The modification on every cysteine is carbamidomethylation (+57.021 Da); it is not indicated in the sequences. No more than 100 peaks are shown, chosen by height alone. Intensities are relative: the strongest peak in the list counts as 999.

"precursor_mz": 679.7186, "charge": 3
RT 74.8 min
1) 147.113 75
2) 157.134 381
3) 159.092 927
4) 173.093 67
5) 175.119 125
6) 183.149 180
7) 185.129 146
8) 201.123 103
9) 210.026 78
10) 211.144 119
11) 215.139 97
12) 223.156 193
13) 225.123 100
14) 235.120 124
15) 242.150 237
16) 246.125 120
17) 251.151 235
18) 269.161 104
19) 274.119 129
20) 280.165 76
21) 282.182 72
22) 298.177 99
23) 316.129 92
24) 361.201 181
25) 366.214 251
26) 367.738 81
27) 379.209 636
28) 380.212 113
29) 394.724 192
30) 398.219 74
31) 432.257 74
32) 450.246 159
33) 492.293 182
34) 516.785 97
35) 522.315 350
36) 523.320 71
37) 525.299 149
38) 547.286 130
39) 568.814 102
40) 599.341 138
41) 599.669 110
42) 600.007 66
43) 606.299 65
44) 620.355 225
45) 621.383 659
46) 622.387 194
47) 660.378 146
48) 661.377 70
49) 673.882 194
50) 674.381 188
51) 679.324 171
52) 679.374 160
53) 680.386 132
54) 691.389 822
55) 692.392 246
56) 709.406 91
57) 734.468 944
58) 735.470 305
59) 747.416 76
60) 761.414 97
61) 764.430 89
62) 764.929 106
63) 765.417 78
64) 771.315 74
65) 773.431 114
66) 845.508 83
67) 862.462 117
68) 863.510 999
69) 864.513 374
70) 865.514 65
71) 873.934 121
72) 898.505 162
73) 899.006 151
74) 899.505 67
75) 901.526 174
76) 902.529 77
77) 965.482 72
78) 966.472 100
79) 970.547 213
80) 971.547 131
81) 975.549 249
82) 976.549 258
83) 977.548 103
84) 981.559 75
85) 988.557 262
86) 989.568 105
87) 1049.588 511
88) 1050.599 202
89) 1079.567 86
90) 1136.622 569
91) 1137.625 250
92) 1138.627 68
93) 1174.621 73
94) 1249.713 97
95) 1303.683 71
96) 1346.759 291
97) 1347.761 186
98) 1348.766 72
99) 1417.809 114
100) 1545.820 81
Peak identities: y2 at 269.161 | y3 at 366.214 | y4 at 522.315 | y5 at 621.383 | y6 at 734.468 | y6++ at 367.738 | y7 at 863.510 | y7++ at 432.257 | y8 at 1049.588 | y8++ at 525.299 | y9 at 1136.622 | y9++ at 568.814 | y10 at 1249.713 | y11 at 1346.759 | y11++ at 673.882 | y12++ at 709.406 | y13++ at 773.431 | y15++ at 898.505 | y15+++ at 599.341 | b2 at 242.150 | b3 at 379.209 | b4 at 492.293 | b5 at 620.355 | b6 at 691.389 | b7++ at 394.724 | b8 at 901.526 | b9 at 988.557 | b11 at 1303.683 | y2-H2O at 251.151 | y7-H2O at 845.508 | y8-NH3++ at 516.785 | y13-H2O++ at 764.430 | b2-NH3 at 225.123 | b3-H2O at 361.201 | b9-H2O at 970.547 | int PL-CO at 183.149 | int LS at 201.123 | int PL at 211.144 | int PH at 235.120 | int SW-CO at 246.125 | int SW at 274.119 | int PLS-H2O at 280.165 | int APL at 282.182 | int PLS at 298.177 | int WE at 316.129 | int HIQA at 450.246 | immonium W at 159.092 | b3 iso1 at 380.212 | y4 iso1 at 523.320 | y5 iso1 at 622.387 | y11++ iso1 at 674.381 | b6 iso1 at 692.392 | y6 iso1 at 735.470 | y13-H2O++ iso1 at 764.929 | y7 iso1 at 864.513 | y7 iso2 at 865.514 | y15++ iso1 at 899.006 | y15++ iso2 at 899.505 | b8 iso1 at 902.529 | b9-H2O iso1 at 971.547 | b9 iso1 at 989.568 | y8 iso1 at 1050.599 | y9 iso1 at 1137.625 | y9 iso2 at 1138.627 | y11 iso1 at 1347.761 | y11 iso2 at 1348.766
Proposed sequence: LQHIQAPLSWELVRPHI (almost certain)
Modifications: none
Theoretical neutral mass: 2036.1320 Da
Protein match: Thiol S-methyltransferase TMT1A (TMT1A, Q9H8H3)
Position in protein: 222-238
Taxon: Homo sapiens
Observed mass: 2036.134 Da
Residues the ladder does not order: L1-Q2, H16-I17

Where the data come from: The specimen is from Homo sapiens. Sample details: material: lung tissue; clinical group: lung adenocarcinoma tumor; method: nanoLC-MS/MS, Q Exactive Plus, data-dependent, label-free. Precursor fragmentation: HCD.